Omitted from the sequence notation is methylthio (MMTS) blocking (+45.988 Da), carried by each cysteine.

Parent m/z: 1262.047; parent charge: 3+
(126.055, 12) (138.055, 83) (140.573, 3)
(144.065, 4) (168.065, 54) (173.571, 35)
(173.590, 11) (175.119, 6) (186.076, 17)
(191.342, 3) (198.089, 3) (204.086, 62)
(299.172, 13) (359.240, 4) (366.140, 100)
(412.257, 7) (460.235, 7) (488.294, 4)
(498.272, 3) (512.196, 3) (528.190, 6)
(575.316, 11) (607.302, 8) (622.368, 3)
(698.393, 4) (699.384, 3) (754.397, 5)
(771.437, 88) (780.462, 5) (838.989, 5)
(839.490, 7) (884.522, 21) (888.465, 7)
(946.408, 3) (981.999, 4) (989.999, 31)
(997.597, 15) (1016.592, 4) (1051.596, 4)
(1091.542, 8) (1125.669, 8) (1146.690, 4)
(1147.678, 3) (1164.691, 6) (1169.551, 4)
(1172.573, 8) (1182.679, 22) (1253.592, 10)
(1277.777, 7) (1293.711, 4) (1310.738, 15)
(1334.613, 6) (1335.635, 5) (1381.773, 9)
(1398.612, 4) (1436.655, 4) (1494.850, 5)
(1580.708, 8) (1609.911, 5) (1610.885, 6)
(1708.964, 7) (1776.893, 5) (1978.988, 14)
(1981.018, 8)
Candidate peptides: {"QGLLPTGLGLTLLEAQAATGGLVDLAQGQLLPVSEALR": 0.99}
Modifications: none
Elemental formula: C168H287N45O53
Calculated mass: 3783.1146 Da
Bonds covered: 19 of 37
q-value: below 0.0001
Protein: Epiplakin (Eppk1, Q8R0W0)
Location: 70-107
Neutral mass: 3783.119 Da
Order not fixed by the main ion series: Q1-L3, P5-L8, G9-T11, E14-L22, P32-V33, S34-E35, A36-L37
Assigned peaks: 175.119 -> y1, 359.240 -> y3, 575.316 -> y5, 771.437 -> y7, 884.522 -> y8, 997.597 -> y9, 1125.669 -> y10, 1182.679 -> y11, 1310.738 -> y12, 1381.773 -> y13, 1494.850 -> y14, 1609.911 -> y15, 1708.964 -> y16, 299.172 -> b3, 412.257 -> b4, 780.462 -> b8, 1051.596 -> b11, 1164.691 -> b12, 1277.777 -> b13, 754.397 -> y7-NH3, 1293.711 -> y12-NH3, 1146.690 -> b12-H2O, 1147.678 -> b12-NH3

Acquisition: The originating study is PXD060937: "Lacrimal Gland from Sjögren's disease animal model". Organism of origin: Mus musculus. The sample: material: lacrimal gland; strain: BALB/c; health: healthy control; time: 38 weeks of age; extract: urea lysate, S-Trap tryptic digest. The enzyme used for digestion was trypsin. The fragmentation method was HCD, and the measurements were made on Orbitrap Fusion ETD.